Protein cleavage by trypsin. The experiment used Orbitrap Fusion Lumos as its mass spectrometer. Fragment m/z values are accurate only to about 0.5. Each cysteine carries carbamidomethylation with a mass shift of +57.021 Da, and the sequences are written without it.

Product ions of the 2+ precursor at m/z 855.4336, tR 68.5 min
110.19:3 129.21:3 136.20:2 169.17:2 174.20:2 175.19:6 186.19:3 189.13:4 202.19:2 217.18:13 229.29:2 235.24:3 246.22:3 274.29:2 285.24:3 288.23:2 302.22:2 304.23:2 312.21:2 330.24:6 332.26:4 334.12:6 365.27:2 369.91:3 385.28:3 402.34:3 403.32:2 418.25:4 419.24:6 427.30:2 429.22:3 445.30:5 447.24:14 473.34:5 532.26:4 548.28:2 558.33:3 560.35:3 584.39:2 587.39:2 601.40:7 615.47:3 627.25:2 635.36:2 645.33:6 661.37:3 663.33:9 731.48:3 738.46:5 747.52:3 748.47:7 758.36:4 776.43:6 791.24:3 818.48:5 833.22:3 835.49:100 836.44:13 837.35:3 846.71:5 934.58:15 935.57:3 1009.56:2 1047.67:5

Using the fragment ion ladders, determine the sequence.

Taking the precursor at m/z 855.4336 with its charge of 2+, we get a neutral mass of 1708.853 Da.

Beginning at water plus a proton (19.018), read the y ions from the C-terminus:
y1 175.19: +156.17 = R
y2 288.23: +113.04 = L/I
y3 402.34: +114.11 = N
y4 473.34: +71.00 = A
y5 601.40: +128.06 = K/Q
y6 738.46: +137.06 = H
y7 835.49: +97.03 = P
y8 934.58: +99.09 = V
y9 1047.67: +113.09 = L/I
Beyond the last y ion, up to the whole peptide (MH+): 662.19 = a stretch of undetermined residues

Starting from a proton (1.007), the b series reads from the N-terminus:
b2 217.18: +216.17 = a gap that fits D + T, or E + S (order open)
b3 330.24: +113.06 = L/I
b4 445.30: +115.06 = D
b ion 663.33: +218.03 = a gap that fits A + F, or A + M(+15.99), or M + S (order open)
b ion 776.43: +113.10 = L/I

Putting the steps together: [gap 216.17]LD[gap 218.03]LVPH(K/Q)ANLR. This is not a full sequence. L = Leu or Ile.

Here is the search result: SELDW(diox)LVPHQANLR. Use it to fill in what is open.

- SE: calculated 216.075, observed 216.17
- W(diox): calculated 218.069, observed 218.03
The whole peptide comes to 1708.853 Da, against 1708.853 measured.

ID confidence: high, 90%
Identified fragments:
175.19: y1
288.23: y2
402.34: y3
473.34: y4
601.40: y5
738.46: y6
835.49: y7
418.25: y7^2+
934.58: y8
1047.67: y9
217.18: b2
330.24: b3
445.30: b4
663.33: b5
776.43: b6
385.28: y3-NH3
584.39: y5-NH3
818.48: y7-NH3
312.21: b3-H2O
427.30: b4-H2O
645.33: b5-H2O
758.36: b6-H2O
189.13: a2
302.22: a3
635.36: a5
748.47: a6
110.19: immonium H
836.44: y7 M+1
935.57: y8 M+1